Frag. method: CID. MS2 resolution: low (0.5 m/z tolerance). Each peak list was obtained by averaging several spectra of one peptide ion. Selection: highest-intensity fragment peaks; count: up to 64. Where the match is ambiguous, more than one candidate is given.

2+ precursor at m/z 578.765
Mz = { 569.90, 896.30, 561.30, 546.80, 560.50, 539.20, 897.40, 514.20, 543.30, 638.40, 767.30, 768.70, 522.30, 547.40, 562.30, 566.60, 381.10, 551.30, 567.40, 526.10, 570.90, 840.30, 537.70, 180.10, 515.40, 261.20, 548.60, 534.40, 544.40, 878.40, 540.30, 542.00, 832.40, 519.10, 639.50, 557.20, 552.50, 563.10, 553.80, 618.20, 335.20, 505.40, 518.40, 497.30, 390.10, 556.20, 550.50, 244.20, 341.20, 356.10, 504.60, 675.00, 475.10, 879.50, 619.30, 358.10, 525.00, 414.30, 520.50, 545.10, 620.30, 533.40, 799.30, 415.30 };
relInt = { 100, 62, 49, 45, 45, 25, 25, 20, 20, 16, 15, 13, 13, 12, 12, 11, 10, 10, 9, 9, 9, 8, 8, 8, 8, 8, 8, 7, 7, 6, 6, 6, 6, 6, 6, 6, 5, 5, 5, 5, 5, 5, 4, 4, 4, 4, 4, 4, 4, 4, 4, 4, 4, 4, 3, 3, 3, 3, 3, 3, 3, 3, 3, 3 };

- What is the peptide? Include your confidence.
  1. LM[+15.9949]EEVGM[+15.9949]TSK (confidence 0.99)

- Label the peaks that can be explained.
  b2	261.20
y3	335.20
b3	390.10
b4	519.10
y9 2+ or y5-NH3	522.30
y5	539.20
y5 isotope	540.30
p-H2O 2+	569.90
b5	618.20
y6	638.40
y6 isotope	639.50
y7	767.30
y8-H2O	878.40
y8-H2O isotope	879.50
y8	896.30
y8 isotope	897.40